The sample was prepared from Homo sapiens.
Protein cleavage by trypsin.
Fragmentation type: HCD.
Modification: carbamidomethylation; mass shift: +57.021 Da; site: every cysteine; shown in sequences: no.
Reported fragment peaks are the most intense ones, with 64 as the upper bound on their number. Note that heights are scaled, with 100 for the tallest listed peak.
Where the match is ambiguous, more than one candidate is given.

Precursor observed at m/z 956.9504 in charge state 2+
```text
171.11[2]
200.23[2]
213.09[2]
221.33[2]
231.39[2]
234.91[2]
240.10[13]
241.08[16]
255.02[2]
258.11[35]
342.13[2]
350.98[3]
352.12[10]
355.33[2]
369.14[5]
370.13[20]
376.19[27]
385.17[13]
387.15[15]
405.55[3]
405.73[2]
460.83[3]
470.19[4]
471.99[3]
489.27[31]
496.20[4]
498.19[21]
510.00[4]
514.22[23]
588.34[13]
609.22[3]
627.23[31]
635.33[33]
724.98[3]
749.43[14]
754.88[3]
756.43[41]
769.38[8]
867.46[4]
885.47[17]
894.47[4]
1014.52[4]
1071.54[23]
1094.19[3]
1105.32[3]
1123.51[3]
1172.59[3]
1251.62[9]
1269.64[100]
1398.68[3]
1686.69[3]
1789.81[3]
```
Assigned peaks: int(AV) 171.11 | b2-H2O 240.10 | b2-NH3 241.08 | b2 258.11 | b3-H2O 369.14 | b3-NH3 370.13 | y4 376.19 | int(EPTG) 385.17 | b3 387.15 | y5 489.27 | b4-NH3 498.19 | int(PTGEE) 514.22 | y6 588.34 | b5-NH3 627.23 | y13(2+) 635.33 | y15-H2O(2+) 754.88 | y8 756.43 | y9-H2O 867.46 | y9 885.47 | y10 1014.52 | y11 1071.54 | y12 1172.59 | y13-H2O 1251.62 | y13 1269.64 | y14 1398.68
Proposed peptide: QEEQEPTGEEPAVLGGDK
Posterior probability: 0.99
Formula: C79H125N21O34
Calculated monoisotopic mass: 1911.8698 Da
Precursor mass error: +8.6 ppm
Explained intensity: 84%
Bond coverage: 12 of 17
Residues the ladder does not order: Q1-E2, P11-A12, G15-K18